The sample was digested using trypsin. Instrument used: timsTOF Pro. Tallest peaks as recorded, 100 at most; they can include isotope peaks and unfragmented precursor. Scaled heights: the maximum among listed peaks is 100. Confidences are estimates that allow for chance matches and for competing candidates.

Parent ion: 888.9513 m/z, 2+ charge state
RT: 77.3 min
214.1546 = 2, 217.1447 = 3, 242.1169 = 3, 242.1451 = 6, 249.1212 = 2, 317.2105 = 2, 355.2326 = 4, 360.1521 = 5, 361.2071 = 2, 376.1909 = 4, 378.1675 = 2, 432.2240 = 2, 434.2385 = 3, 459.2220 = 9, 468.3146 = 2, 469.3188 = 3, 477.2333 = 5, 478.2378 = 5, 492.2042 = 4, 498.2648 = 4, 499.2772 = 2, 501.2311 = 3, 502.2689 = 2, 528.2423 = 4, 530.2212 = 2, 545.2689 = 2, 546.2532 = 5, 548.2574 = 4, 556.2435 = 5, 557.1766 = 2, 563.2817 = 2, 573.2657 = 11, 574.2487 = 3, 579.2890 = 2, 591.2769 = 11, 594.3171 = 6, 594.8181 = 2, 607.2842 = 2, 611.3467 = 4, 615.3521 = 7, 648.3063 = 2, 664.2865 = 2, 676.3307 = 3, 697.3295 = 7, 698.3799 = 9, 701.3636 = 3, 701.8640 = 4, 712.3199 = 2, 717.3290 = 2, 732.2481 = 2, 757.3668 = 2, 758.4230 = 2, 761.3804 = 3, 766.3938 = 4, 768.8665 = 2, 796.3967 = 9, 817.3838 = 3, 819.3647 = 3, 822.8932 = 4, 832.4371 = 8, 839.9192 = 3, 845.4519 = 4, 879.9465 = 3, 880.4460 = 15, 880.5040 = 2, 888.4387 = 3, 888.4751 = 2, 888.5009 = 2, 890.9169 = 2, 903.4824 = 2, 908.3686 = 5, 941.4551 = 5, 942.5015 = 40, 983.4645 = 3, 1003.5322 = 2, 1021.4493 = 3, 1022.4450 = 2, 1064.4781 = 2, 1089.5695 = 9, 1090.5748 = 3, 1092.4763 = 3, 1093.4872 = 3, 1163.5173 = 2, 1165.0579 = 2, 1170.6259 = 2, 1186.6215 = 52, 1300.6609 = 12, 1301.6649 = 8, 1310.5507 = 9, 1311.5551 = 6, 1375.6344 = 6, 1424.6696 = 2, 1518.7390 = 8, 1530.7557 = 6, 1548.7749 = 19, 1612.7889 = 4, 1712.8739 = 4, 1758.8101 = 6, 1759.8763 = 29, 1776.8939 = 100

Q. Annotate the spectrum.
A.
- 361.21: y3
- 498.26: y4
- 611.35: y5
- 698.38: y6
- 845.45: y7
- 942.50: y8
- 1089.57: y9
- 1186.62: y10
- 1300.66: y11
- 701.36: y12++
- 1548.77: y13
- 376.19: b3
- 477.23: b4
- 591.28: b5
- 594.32: y5-NH3
- 1530.76: y13-H2O
- 459.22: b4-H2O
- 573.27: b5-H2O
- 574.25: b5-NH3
- 817.38: b7-H2O
- 757.37: b13-H2O++
- 1612.79: b14-H2O
- 563.28: a5
- 879.95: p-H2O++
- 880.45: p-NH3++
- 1776.89: p
- 249.12: internal-FT
- 360.15: internal-EFT-H2O
- 378.17: internal-EFT
- 492.20: internal-EFTN
- 697.33: internal-PFSLHD
- 701.86: y12++ isotope
- 1090.57: y9 isotope
- 1301.66: y11 isotope

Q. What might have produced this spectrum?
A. VEFTNPFPFSLHDVK (very strong)

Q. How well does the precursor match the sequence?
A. The expected m/z is 888.9514, making the error -0.1 ppm.

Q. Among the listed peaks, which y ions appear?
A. y3, y4, y5, y6, y7, y8, y9, y10, y11, y12 and y13.

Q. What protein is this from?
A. Coagulation factor XIII, A1 polypeptide a, tandem duplicate 1 (A0A8C7Q0S1, Oncorhynchus mykiss), residues 658 to 672; the same sequence is also encoded elsewhere (other genes: 3).

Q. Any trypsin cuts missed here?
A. None.